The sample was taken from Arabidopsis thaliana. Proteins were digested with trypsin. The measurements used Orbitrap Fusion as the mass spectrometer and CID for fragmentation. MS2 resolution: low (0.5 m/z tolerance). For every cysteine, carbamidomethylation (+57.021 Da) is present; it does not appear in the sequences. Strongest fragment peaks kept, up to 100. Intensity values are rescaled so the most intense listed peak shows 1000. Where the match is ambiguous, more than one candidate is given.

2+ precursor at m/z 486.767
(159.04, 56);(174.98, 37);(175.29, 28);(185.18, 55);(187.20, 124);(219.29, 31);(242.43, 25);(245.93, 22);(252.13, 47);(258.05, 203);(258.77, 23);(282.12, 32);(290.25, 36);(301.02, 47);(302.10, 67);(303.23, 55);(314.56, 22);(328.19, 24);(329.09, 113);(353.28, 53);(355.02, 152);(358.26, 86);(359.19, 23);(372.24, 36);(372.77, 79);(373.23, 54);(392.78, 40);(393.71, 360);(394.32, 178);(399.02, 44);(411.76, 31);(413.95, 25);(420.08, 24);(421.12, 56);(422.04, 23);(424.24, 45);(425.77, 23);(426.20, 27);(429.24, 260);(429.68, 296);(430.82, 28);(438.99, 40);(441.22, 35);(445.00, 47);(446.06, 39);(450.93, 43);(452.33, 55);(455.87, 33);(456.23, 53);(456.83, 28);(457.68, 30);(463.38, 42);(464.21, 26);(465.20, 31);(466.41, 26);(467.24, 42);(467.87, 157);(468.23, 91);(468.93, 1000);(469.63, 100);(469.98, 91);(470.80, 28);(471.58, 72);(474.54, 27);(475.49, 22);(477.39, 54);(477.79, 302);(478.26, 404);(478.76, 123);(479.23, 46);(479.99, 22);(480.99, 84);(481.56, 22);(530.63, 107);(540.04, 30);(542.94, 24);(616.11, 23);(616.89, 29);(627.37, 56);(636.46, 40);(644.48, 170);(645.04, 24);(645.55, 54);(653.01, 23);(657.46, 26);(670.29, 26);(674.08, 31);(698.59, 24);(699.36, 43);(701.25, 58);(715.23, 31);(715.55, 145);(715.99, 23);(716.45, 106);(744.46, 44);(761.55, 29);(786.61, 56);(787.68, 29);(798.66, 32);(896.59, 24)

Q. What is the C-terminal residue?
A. Arginine (R).

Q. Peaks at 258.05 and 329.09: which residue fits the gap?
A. gap=71.04; residue=alanine (A); residue mass=71.04

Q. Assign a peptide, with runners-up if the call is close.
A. DAAANNLKR
Est. probability: 0.99

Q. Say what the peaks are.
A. y1 +R (175.29); y4 +NLK (530.63); y5 +N (644.48); y6 +A (715.55); y6++ (358.26); y7 +A (786.61); y7++ (393.71); y8++ +A (429.68); b2 +DA (187.20); b3 +A (258.05); b4 +A (329.09); b8 (798.66); prec-H2O++ (477.79); y7 isotope (787.68)

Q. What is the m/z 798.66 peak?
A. At m/z 798.66: b8, corresponding to the first 8 residues (DAAANNLK), charge 1+.